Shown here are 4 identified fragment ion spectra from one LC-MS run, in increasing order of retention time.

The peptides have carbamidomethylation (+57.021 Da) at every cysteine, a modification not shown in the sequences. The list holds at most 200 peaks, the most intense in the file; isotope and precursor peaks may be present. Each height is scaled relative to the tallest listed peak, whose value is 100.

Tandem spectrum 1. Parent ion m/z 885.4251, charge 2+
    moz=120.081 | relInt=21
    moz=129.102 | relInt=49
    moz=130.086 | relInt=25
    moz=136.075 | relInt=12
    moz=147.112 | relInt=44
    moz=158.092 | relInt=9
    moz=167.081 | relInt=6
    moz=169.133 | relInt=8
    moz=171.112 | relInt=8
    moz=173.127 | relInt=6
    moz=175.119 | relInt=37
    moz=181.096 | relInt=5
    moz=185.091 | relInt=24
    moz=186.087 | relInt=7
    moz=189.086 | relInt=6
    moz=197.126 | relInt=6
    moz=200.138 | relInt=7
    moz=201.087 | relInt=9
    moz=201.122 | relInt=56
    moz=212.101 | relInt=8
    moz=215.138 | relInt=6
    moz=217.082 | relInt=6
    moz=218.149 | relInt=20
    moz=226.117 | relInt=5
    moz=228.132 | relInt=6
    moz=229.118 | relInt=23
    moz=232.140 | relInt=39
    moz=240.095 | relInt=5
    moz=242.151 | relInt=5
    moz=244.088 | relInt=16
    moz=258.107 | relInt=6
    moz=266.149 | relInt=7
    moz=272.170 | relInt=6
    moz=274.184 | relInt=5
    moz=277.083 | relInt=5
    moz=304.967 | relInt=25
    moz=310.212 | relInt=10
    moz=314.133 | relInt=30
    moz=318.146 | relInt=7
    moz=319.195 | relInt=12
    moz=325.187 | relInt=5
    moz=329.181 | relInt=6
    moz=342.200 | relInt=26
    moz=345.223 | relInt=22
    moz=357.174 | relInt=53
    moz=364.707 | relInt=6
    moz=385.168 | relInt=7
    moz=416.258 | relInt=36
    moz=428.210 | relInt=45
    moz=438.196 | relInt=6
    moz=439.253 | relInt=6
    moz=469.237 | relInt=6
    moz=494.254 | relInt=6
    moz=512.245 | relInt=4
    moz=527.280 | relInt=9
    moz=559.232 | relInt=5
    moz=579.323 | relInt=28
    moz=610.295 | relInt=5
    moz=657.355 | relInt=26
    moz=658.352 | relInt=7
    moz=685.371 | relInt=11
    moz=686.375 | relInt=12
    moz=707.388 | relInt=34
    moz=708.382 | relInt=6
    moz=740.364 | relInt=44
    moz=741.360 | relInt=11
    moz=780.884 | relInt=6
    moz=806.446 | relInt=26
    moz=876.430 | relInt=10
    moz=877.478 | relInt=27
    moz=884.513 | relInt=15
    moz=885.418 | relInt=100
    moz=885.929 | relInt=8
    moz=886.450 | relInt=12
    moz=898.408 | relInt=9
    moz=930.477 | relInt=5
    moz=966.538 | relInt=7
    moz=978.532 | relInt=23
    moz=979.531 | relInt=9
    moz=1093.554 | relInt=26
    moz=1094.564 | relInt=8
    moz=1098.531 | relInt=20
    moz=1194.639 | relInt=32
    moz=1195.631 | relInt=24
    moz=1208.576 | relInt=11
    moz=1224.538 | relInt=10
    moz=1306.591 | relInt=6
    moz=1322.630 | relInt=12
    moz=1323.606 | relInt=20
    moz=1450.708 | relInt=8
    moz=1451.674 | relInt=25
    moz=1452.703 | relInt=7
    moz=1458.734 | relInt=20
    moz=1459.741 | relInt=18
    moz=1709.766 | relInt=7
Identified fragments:
147.112  y1 +K
218.149  y2 +A
319.195  y3 +T
898.408  y8
1098.531  y10 +TV
229.118  b2 +DI
357.174  b3 +Q
559.232  b5 +DS
1224.538  b11
1323.606  b12 +V
1451.674  b13 +Q
129.102  y1-H2O
130.086  y1-NH3
200.138  y2-H2O
1306.591  b12-NH3
201.122  a2
329.181  a3
876.430  parent-H2O++
Match: DIQDSLTVSNEVQTAK and a sodium ion in place of a proton (+21.982 Da), position not fixed by the fragments
Estimated confidence: 90%

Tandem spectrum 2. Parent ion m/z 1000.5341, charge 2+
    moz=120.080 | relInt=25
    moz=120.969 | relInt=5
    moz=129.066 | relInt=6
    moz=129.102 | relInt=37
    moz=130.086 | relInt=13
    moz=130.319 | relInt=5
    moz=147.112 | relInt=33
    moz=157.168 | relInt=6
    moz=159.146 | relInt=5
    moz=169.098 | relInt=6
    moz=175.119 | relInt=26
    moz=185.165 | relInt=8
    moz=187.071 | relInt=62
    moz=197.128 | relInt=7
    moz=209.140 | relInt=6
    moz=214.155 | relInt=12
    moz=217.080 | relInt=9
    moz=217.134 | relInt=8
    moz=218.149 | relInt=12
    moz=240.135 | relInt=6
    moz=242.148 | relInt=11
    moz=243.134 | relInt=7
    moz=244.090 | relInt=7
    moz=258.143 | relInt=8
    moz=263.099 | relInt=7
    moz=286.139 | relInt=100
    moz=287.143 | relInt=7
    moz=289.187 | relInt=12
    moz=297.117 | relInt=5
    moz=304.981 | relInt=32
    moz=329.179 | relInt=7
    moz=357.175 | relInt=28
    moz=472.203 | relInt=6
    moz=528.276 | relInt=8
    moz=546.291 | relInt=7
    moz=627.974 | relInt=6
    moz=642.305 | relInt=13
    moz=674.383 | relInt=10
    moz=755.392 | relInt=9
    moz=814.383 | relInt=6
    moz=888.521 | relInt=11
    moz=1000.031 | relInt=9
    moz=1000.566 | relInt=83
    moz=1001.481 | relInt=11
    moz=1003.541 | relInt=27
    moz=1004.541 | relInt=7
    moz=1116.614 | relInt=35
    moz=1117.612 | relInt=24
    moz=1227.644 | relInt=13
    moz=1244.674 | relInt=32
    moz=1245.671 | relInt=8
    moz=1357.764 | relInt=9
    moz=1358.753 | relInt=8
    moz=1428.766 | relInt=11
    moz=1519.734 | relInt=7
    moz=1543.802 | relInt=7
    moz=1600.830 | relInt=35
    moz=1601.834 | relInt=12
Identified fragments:
147.112  y1 +K
218.149  y2 +A
289.187  y3 +A
546.291  y5 +QE
674.383  y6 +K
888.521  y8 +TL
1003.541  y9 +D
1116.614  y10 +L
1244.674  y11 +Q
1357.764  y12 +L
1543.802  y14 +DA
1600.830  y15 +G
187.071  b2 +GE
286.139  b3 +V
642.305  b7
755.392  b8 +L
129.102  y1-H2O
130.086  y1-NH3
528.276  y5-H2O
1227.644  y11-NH3
258.143  a3
1000.031  parent++
214.155  internal LQ-CO
217.080  internal DT
242.148  internal LQ
244.090  internal GDA
357.175  internal QLD
287.143  b3 isotope
1004.541  y9 isotope
1117.612  y10 isotope
1245.671  y11 isotope
1601.834  y15 isotope
Match: GEVLGDALQLDTLKQEAAK via the M+1 peak
Estimated confidence: 99%
Explained intensity: 67%
Order not shown by the fragments: G1-E2, D6-A7, T12-L13, Q15-E16

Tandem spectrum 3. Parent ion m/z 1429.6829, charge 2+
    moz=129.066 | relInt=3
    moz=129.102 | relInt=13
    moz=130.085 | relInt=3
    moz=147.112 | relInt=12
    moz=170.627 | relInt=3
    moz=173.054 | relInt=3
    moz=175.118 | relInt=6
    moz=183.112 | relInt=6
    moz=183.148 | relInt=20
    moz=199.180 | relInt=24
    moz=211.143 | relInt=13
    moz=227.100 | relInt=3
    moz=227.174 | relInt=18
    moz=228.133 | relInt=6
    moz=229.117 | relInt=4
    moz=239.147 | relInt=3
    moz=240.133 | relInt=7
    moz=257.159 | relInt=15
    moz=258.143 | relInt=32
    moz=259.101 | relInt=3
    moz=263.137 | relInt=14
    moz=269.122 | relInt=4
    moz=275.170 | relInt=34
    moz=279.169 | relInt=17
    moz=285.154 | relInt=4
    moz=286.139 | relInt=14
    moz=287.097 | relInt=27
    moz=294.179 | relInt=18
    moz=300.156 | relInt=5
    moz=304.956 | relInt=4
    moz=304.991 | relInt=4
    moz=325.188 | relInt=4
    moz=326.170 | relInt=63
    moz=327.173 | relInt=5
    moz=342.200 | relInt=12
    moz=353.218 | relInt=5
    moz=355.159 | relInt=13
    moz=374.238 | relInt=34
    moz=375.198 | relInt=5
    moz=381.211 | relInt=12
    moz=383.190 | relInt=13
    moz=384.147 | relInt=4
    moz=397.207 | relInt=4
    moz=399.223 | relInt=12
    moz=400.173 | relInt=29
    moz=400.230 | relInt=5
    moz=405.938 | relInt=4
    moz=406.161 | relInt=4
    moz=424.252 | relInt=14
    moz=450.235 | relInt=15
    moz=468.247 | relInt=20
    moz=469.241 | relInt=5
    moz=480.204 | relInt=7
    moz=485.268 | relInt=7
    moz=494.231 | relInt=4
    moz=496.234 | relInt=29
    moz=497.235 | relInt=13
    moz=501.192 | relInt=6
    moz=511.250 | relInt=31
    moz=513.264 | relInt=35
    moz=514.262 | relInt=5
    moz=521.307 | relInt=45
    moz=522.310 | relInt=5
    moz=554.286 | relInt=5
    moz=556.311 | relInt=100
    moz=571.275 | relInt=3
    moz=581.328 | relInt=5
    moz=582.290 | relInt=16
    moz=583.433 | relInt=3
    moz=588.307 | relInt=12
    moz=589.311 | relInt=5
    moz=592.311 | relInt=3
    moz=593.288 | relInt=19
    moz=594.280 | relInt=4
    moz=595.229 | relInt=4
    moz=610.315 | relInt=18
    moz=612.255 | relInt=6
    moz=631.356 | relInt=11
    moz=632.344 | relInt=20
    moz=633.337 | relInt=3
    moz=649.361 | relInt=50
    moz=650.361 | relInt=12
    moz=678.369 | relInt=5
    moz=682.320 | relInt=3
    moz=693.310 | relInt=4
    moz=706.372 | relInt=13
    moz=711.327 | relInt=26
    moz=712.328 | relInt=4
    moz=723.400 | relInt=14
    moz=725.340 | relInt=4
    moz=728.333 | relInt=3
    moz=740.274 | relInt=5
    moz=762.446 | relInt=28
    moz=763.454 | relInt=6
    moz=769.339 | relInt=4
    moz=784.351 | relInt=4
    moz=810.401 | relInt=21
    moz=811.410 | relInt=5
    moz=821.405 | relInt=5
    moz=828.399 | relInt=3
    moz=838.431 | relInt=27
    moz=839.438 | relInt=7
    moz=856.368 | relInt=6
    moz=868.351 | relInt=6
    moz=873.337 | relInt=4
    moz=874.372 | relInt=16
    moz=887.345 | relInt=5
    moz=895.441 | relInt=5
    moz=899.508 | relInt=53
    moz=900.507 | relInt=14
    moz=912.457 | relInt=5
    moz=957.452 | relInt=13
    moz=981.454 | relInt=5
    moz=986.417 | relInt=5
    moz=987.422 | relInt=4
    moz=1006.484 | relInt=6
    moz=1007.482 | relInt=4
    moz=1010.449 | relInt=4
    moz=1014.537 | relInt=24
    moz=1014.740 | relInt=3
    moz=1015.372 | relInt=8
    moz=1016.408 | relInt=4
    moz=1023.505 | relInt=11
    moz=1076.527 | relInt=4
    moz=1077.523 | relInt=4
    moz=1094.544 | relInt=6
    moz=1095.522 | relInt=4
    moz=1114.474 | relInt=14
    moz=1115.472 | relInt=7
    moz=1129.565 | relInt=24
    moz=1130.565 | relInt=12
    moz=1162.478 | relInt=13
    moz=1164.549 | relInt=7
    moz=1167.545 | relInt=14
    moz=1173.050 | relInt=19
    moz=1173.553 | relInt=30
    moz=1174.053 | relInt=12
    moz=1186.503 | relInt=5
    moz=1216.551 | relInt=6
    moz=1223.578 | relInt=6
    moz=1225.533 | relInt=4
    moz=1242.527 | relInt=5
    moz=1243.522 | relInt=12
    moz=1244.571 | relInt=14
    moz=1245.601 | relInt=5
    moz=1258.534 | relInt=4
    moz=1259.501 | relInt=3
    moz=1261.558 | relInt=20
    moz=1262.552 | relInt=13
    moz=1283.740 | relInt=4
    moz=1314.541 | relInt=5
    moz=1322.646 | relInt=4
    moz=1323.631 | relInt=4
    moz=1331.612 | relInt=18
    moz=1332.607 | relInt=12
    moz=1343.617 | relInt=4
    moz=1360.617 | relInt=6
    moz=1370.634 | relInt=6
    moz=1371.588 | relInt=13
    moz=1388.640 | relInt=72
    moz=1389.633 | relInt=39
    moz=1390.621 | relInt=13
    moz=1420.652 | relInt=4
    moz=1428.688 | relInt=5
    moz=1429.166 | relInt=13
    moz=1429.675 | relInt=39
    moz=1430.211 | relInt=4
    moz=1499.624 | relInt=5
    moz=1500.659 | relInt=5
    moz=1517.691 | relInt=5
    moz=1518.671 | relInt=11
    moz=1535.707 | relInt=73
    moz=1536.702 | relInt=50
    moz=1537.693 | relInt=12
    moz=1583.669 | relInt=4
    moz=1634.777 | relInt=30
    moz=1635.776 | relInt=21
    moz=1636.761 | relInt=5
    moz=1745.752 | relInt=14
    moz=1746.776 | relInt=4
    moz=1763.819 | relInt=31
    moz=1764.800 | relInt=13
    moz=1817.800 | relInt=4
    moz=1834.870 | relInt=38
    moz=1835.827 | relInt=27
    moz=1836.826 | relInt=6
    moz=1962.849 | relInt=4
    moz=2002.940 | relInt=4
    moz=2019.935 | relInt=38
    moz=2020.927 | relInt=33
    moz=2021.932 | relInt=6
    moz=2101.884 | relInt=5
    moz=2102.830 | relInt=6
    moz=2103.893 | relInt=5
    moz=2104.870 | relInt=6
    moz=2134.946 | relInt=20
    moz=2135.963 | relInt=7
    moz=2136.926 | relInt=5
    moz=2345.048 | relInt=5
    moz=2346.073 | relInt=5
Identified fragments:
147.112  y1 +K
275.170  y2 +Q
374.238  y3 +V
521.307  y4 +F
649.361  y5 +Q
762.446  y6 +I
899.508  y7 +H
1014.537  y8 +D
1129.565  y9 +D
1244.571  y10 +D
1331.612  y11 +S
1388.640  y12 +G
1535.707  y13 +F
1634.777  y14 +V
1763.819  y15 +E
1834.870  y16 +A
2019.935  y18 +GQ
2134.946  y19 +D
1173.050  y21++ +PL
227.174  b2 +LL
342.200  b3 +D
399.223  b4 +G
513.264  b5 +N
610.315  b6 +P
723.400  b7 +L
838.431  b8 +D
895.441  b9 +G
1023.505  b10 +Q
1094.544  b11 +A
1223.578  b12 +E
1322.646  b13 +V
129.102  y1-H2O
130.085  y1-NH3
257.159  y2-H2O
258.143  y2-NH3
632.344  y5-NH3
1370.634  y12-H2O
1517.691  y13-H2O
1518.671  y13-NH3
1164.549  y21-NH3++
381.211  b4-H2O
496.234  b5-NH3
592.311  b6-H2O
593.288  b6-NH3
706.372  b7-NH3
821.405  b8-NH3
1006.484  b10-NH3
1076.527  b11-H2O
1077.523  b11-NH3
199.180  a2
485.268  a5
1420.652  parent-NH3++
173.054  internal DG
183.148  internal PL-CO
211.143  internal PL
228.133  internal VQ
229.117  internal LD
269.122  internal GNP
286.139  internal LDG
287.097  internal DGN
300.156  internal AEV
325.188  internal NPL
326.170  internal PLD
375.198  internal QFV
383.190  internal PLDG
384.147  internal DGNP
494.231  internal DHIQ
511.250  internal PLDGQ
582.290  internal PLDGQA
327.173  internal PLD isotope
400.230  b4 isotope
497.235  b5-NH3 isotope
514.262  b5 isotope
522.310  y4 isotope
650.361  y5 isotope
763.454  y6 isotope
839.438  b8 isotope
900.507  y7 isotope
1007.482  b10-NH3 isotope
1130.565  y9 isotope
1173.553  y21++ isotope
1174.053  y21++ 2nd isotope
1332.607  y11 isotope
1389.633  y12 isotope
1536.702  y13 isotope
1537.693  y13 2nd isotope
1635.776  y14 isotope
2020.927  y18 isotope
2021.932  y18 2nd isotope
2135.963  y19 isotope
Match: LLDGNPLDGQAEVFGSDDDHIQFVQK via the M+1 peak
Estimated confidence: 99%
Explained intensity: 63%
Order not shown by the fragments: none

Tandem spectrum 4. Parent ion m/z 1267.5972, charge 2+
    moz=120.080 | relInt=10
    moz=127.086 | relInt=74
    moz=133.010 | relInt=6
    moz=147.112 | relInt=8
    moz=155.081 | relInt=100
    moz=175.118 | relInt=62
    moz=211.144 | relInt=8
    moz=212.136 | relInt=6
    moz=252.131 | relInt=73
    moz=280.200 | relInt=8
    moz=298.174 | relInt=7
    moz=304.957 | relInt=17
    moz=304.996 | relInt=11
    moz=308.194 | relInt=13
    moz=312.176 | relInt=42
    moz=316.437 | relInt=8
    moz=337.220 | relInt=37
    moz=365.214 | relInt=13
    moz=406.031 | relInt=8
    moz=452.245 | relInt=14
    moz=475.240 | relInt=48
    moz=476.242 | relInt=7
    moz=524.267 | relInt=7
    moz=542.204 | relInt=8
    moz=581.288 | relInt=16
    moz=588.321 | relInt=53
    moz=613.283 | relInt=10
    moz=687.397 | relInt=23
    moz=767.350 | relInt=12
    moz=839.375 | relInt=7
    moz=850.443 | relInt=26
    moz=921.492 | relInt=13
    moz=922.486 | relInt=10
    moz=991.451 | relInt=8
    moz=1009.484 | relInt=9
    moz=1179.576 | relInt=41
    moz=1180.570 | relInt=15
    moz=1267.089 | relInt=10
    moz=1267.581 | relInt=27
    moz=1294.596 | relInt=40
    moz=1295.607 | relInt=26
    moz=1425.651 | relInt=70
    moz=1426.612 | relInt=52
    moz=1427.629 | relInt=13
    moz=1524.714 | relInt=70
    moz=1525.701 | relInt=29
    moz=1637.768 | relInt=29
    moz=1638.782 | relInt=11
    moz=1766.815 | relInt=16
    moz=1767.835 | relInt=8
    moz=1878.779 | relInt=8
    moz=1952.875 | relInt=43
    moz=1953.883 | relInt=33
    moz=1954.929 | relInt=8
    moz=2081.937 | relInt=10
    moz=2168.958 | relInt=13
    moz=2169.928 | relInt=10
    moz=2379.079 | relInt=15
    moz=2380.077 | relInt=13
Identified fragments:
175.118  y1 +R
312.176  y2 +H
475.240  y3 +Y
588.321  y4 +L
687.397  y5 +V
850.443  y6 +Y
921.492  y7 +A
1179.576  y9 +EE
1294.596  y10 +D
1425.651  y11 +M
1524.714  y12 +V
1637.768  y13 +L
1766.815  y14 +E
1952.875  y16 +GE
2081.937  y17 +E
2168.958  y18 +S
2379.079  y20 +PL
155.081  b2 +GP
252.131  b3 +P
365.214  b4 +L
452.245  b5 +S
581.288  b6 +E
767.350  b8 +GE
1009.484  b10 +EL
991.451  b10-H2O
127.086  a2
337.220  a4
1267.089  parent++
211.144  internal PL
298.174  internal PLS
308.194  internal PPL
524.267  internal PPLSE
476.242  y3 isotope
1180.570  y9 isotope
1267.581  parent++ isotope
1295.607  y10 isotope
1638.782  y13 isotope
1953.883  y16 isotope
2380.077  y20 isotope
Match: GPPLSEGEELVMDEEAYVLYHR via the M+1 peak
Estimated confidence: 99%
Explained intensity: 82%
Order not shown by the fragments: G1-P2, G7-E8

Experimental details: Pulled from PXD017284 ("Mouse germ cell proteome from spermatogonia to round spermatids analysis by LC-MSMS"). The sample material stems from Mus musculus. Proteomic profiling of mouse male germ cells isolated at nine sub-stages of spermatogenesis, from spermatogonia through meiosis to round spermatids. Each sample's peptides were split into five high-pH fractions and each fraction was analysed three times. Sample details: material: male germ cells; fraction: fraction 1. Protein cleavage by trypsin. Fragment spectra were generated by HCD and measured on Q Exactive HF.